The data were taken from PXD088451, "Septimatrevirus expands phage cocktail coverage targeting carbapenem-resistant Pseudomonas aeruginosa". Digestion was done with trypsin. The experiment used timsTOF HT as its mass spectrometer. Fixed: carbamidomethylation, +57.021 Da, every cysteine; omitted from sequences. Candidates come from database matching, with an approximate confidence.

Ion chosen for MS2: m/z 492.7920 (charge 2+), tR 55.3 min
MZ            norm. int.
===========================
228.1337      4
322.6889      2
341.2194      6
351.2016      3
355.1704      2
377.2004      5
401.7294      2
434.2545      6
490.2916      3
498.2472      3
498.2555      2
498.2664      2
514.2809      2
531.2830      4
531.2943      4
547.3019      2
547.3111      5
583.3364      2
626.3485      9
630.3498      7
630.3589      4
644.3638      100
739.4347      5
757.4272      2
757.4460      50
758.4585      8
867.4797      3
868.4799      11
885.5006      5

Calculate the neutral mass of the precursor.
Neutral mass = 2 × (m/z − 1.00728) = 983.569 Da.

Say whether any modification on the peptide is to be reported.
No modification to report.

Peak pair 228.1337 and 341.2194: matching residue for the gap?
The gap equals 113.0857 and corresponds to leucine or isoleucine (L/I), which has a residue mass of 113.0841.

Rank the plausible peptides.
- VQLPGLTEK	secure, 99%

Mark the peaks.
377.20,y3
490.29,y4
547.31,y5
644.36,y6
322.69,y6²⁺
757.45,y7
885.50,y8
228.13,b2
341.22,b3
626.35,y6-H2O
739.43,y7-H2O
867.48,y8-H2O
868.48,y8-NH3
434.25,y8-H2O²⁺
498.26,internal PGLTE